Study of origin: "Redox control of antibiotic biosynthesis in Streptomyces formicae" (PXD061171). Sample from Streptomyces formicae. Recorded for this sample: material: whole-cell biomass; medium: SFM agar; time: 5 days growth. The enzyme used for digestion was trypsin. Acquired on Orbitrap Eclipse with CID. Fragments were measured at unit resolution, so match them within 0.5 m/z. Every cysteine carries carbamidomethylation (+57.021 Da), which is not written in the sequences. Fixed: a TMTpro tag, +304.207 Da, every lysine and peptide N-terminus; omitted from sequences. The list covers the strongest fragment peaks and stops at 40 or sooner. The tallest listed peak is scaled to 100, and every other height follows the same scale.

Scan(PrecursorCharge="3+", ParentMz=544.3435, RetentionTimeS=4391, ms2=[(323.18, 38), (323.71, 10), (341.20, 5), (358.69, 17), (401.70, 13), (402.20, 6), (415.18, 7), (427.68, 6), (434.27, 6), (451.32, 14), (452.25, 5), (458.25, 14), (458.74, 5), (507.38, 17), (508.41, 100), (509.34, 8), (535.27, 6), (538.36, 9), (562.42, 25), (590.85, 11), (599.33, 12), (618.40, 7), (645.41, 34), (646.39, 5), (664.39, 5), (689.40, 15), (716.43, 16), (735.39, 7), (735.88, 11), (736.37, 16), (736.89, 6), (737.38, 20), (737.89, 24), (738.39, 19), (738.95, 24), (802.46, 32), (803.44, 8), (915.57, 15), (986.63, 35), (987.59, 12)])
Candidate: IAEALIAHGK [0.99]
Modifications: only the fixed ones
Chemical formula: C62[13C]14H129N15[15N]4O19
Calculated monoisotopic mass: 1630.0063 Da
Precursor error: +1.4 ppm
Share of listed intensity explained: 72%
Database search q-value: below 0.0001
Protein: Siroheme synthase (KY5_1339c, A0A291Q4C4)
Observed mass: 1630.009 Da
Order taken from the database: I1-E3
Identified fragments:
| m/z | ion |
|---|---|
| 451.32 | y1+ |
| 508.41 | y2+ |
| 645.41 | y3+ |
| 323.18 | y3++ |
| 716.43 | y4+ |
| 358.69 | y4++ |
| 415.18 | y5++ |
| 507.38 | y7++ |
| 618.40 | b3+ |
| 689.40 | b4+ |
| 802.46 | b5+ |
| 401.70 | b5++ |
| 915.57 | b6+ |
| 458.25 | b6++ |
| 986.63 | b7+ |
| 562.42 | b8++ |
| 590.85 | b9++ |
| 434.27 | y1-NH3+ |
| 538.36 | precursor-H2O+++ |
| 452.25 | y1+ isotope |
| 509.34 | y2+ isotope |
| 646.39 | y3+ isotope |
| 803.44 | b5+ isotope |
| 987.59 | b7+ isotope |